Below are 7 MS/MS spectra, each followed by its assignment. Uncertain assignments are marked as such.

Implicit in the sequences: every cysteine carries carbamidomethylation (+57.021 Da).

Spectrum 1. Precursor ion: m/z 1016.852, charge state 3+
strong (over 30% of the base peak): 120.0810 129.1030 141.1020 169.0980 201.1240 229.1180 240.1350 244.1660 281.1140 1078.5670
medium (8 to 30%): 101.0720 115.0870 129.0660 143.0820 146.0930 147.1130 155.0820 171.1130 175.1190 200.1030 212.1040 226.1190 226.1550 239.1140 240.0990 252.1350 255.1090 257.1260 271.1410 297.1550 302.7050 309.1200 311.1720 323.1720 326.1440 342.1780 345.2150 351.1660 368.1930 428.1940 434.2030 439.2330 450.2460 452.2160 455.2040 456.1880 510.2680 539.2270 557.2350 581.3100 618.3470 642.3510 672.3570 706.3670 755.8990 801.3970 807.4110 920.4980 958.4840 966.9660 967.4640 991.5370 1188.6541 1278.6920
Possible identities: not identified

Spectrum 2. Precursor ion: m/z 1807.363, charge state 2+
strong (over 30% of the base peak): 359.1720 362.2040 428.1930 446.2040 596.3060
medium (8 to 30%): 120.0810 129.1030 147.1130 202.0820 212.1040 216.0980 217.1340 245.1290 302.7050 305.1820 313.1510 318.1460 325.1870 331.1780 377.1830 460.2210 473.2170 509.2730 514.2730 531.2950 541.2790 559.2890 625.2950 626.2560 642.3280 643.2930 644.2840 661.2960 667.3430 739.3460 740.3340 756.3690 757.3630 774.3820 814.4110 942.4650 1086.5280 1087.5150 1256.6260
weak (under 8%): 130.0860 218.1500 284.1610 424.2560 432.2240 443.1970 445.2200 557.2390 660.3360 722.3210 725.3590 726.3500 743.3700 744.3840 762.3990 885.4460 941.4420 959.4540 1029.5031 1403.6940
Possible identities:
  TNPFNSITTPGGLVS(ph)PTAGASSAFGLGSGAFASFGSAK via the M+2 peak (confidence 0.35)
  TNPFNSITTPGGLVSPTAGASS(ph)AFGLGSGAFASFGSAK via the M+2 peak (confidence 0.30)
  TNPFNSITTPGGLVSPTAGAS(ph)SAFGLGSGAFASFGSAK via the M+2 peak (confidence 0.25)
The peaks do not settle the modification site.
Annotated peaks (best match): 120.0810 (imm. F), 129.1030 (y1-H2O), 130.0860 (y1-NH3), 147.1130 (y1), 202.0820 (int(NS)), 212.1040 (int(NP)), 216.0980 (b2), 217.1340 (int(PF-CO)), 218.1500 (y2), 245.1290 (int(PF)), 305.1820 (y3), 313.1510 (b3), 325.1870 (int(PGGL)), 359.1720 (int(NPF)), 362.2040 (y4), 377.1830 (int(AFAS)), 424.2560 (int(PGGLV)), 432.2240 (a4), 443.1970 (b4-NH3), 446.2040 (int(PFNS)), 460.2210 (b4), 473.2170 (int(NPFN)), 509.2730 (y5), 557.2390 (b5-NH3), 559.2890 (int(PFNSI)), 596.3060 (y6), 660.3360 (int(PFNSIT)), 661.2960 (b6), 667.3430 (y7), 756.3690 (b7-H2O), 774.3820 (b7), 814.4110 (y8), 885.4460 (y9), 942.4650 (y10), 959.4540 (b9-NH3), 1029.5031 (y11), 1086.5280 (y12), 1256.6260 (y14), 1403.6940 (y15)

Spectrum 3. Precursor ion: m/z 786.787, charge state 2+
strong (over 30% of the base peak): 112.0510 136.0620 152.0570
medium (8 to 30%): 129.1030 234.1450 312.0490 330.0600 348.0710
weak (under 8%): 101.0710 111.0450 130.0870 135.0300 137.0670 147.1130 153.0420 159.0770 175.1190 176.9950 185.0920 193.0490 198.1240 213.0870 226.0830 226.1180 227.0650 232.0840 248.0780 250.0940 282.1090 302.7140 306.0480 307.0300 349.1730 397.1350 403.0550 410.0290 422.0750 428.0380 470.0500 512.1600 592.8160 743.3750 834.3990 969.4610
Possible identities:
  PDS(ph)DDEGNNSLDSK (confidence 0.90)
Modifications: phosphorylation on S3
Cleavages seen: 5 of 13
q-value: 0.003
Residues the ladder does not order: P1-D2, S3-E6, G7-L11
Annotated peaks: 129.1030 (y1-H2O), 130.0870 (y1-NH3), 147.1130 (y1), 185.0920 (a2), 213.0870 (b2), 234.1450 (y2), 282.1090 (b3-H3PO4), 349.1730 (y3), 397.1350 (b4-H3PO4), 512.1600 (b5-H3PO4), 834.3990 (y8)

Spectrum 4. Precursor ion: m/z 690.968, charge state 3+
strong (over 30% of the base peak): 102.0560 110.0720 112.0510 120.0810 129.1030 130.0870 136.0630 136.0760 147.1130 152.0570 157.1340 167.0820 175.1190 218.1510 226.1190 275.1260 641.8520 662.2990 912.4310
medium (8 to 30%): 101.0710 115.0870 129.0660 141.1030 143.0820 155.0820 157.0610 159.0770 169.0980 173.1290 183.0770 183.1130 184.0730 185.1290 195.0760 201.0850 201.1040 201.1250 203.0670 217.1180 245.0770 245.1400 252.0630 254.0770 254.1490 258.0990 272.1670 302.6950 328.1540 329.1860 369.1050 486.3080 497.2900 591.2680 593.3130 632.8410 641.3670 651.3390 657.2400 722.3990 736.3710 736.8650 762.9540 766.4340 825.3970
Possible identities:
  NSSMDSAIS(ph)AISSSSNTTTK via the M+2 peak (confidence 0.25)
  NS(ph)SMDSAISAISSSSNTTTK via the M+2 peak (confidence 0.15)
  NSS(ph)MDSAISAISSSSNTTTK via the M+2 peak (confidence 0.05)
  NSSMDS(ph)AISAISSSSNTTTK via the M+2 peak (confidence 0.05)
The peaks do not settle the modification site.
Annotated peaks (best match): 129.1030 (y1-H2O), 130.0870 (y1-NH3), 147.1130 (y1), 184.0730 (b2-H2O), 217.1180 (y4-NH3²⁺), 651.3390 (y6), 825.3970 (y8), 912.4310 (y9)

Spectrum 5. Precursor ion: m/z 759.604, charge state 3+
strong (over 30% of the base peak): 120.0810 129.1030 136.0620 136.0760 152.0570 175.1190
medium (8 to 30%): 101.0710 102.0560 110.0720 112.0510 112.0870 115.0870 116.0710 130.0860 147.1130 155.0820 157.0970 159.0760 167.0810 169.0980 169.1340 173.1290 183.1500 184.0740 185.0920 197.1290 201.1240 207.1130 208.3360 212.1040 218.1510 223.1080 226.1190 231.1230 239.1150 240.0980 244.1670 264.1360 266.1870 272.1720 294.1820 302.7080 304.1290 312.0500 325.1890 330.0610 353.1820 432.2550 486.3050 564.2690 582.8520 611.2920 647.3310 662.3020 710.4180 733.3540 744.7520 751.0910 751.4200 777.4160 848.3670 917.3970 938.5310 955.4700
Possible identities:
  KHHAESSS(ph)SS(ph)DDGEAEDEAK via the M+1 peak (confidence 0.10)
  KHHAESSS(ph)S(ph)SDDGEAEDEAK via the M+1 peak (confidence 0.10)
  KHHAESS(ph)SSS(ph)DDGEAEDEAK via the M+1 peak (confidence 0.10)
  KHHAESS(ph)S(ph)SSDDGEAEDEAK via the M+1 peak (confidence 0.10)
The peaks do not settle the modification site.
Annotated peaks (best match): 102.0560 (imm. E), 110.0720 (imm. H), 129.1030 (y1-H2O), 130.0860 (y1-NH3), 147.1130 (y1), 201.1240 (y2-NH3), 218.1510 (y2), 662.3020 (y6), 744.7520 (y14-H3PO4²⁺), 848.3670 (y8)

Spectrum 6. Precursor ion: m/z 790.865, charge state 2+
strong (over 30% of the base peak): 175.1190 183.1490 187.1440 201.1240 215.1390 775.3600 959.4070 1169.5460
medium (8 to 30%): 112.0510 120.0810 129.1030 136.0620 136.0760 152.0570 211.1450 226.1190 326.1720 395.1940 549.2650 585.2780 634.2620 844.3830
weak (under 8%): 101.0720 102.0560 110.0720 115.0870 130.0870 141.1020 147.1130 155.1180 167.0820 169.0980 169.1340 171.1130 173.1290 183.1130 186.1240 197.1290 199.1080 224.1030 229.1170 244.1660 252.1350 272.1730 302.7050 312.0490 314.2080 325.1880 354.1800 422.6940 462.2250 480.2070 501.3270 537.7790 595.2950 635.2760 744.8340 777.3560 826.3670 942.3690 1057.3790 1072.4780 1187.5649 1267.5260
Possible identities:
  TIVPIDS(ph)PESSAER (confidence 0.99)
Modifications: phosphorylation on S7
Cleavages seen: 8 of 13
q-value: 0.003
Residues the ladder does not order: T1-I2, P4-I5, P8-E9, S11-E13
Annotated peaks: 102.0560 (imm. E), 175.1190 (y1), 183.1490 (int(PI-CO)), 187.1440 (a2), 197.1290 (b2-H2O), 201.1240 (int(ID-CO)), 211.1450 (int(PI)), 215.1390 (b2), 229.1170 (int(ID)), 314.2080 (b3), 326.1720 (int(PID)), 422.6940 (y8-H3PO4²⁺), 462.2250 (y4), 480.2070 (y9-H3PO4²⁺), 549.2650 (y5), 585.2780 (y11-H3PO4²⁺), 634.2620 (y11²⁺), 775.3600 (y7), 844.3830 (y8-H3PO4), 942.3690 (y8), 959.4070 (y9-H3PO4), 1057.3790 (y9), 1072.4780 (y10-H3PO4), 1169.5460 (y11-H3PO4), 1267.5260 (y11)

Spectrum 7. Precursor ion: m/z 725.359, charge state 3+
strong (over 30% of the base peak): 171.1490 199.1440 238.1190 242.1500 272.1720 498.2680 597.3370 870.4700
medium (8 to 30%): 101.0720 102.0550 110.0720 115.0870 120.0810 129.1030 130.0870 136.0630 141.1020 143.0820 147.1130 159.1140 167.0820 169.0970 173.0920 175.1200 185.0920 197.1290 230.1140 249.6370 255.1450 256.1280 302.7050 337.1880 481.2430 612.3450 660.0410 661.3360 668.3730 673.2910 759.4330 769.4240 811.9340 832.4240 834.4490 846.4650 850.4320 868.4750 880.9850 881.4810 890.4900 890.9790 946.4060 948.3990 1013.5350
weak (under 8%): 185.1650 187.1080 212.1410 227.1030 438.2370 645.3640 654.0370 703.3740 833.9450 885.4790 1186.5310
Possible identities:
  LGPSS(ph)PSLEPASVTTAVPEPR via the M+2 peak (confidence 0.40)
  LGPSSPS(ph)LEPASVTTAVPEPR via the M+2 peak (confidence 0.20)
  LGPS(ph)SPSLEPASVTTAVPEPR via the M+2 peak (confidence 0.15)
  LGPSSPSLEPAS(ph)VTTAVPEPR via the M+2 peak (confidence 0.15)
The peaks do not settle the modification site.
Annotated peaks (best match): 102.0550 (imm. E), 175.1200 (y1), 238.1190 (int(PAS-H2O)), 249.6370 (y4²⁺), 255.1450 (y2-NH3), 256.1280 (int(PAS)), 272.1720 (y2), 337.1880 (b4-H2O), 481.2430 (y4-NH3), 498.2680 (y4), 597.3370 (y5), 668.3730 (y6), 769.4240 (y7), 850.4320 (b9-H3PO4), 870.4700 (y8)

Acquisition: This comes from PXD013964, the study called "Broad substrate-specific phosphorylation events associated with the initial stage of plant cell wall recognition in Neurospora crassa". The biological source of the sample is Neurospora crassa. For digestion, trypsin was used. The experiment used Q Exactive as its mass spectrometer.